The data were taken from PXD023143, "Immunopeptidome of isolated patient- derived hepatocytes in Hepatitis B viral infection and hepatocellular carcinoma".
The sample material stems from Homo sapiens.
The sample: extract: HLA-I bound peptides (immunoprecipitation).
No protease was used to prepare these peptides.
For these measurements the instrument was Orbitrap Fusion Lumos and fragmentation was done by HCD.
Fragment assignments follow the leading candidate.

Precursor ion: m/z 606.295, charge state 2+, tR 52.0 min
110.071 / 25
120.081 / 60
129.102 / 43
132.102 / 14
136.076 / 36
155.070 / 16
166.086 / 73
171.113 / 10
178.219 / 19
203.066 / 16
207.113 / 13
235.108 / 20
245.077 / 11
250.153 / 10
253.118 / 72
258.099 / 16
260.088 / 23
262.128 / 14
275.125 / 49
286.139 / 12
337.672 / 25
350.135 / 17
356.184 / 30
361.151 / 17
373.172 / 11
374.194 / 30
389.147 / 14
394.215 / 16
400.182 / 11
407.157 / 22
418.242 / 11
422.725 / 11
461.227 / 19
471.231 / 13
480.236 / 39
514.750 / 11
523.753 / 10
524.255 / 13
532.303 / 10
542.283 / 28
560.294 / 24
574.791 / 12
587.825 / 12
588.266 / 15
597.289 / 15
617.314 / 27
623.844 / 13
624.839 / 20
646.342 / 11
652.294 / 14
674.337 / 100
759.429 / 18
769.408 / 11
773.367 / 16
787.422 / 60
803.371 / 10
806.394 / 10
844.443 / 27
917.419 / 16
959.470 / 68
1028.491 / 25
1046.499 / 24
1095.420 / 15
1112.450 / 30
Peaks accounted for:
* 110.071 = imm H
* 120.081 = imm F
* 166.086 = y1
* 171.113 = internal GL
* 203.066 = internal DS
* 235.108 = y2-H2O
* 253.118 = y2
* 260.088 = internal GDS
* 275.125 = b2
* 286.139 = internal LGD
* 337.672 = b7++
* 350.135 = y3-H2O
* 356.184 = b3-H2O
* 373.172 = internal LGDS
* 374.194 = b3
* 394.215 = b8++
* 407.157 = y4-H2O
* 422.725 = b9++
* 461.227 = b4
* 471.231 = b10-H2O++
* 480.236 = b10++
* 514.750 = b11-H2O++
* 523.753 = b11++
* 532.303 = a5
* 542.283 = b5-H2O
* 560.294 = b5
* 597.289 = prec-H2O++
* 617.314 = b6
* 646.342 = a7
* 652.294 = y7
* 674.337 = b7
* 759.429 = a8
* 769.408 = b8-H2O
* 787.422 = b8
* 844.443 = b9
* 959.470 = b10
* 1028.491 = b11-H2O
* 1046.499 = b11
Peptide candidates: {"HHVSVGGLGDSF": "very high"}
Modifications: none | Chemical formula: C53H78N16O17 | Intensity explained: 72% | Bond coverage: 10 of 11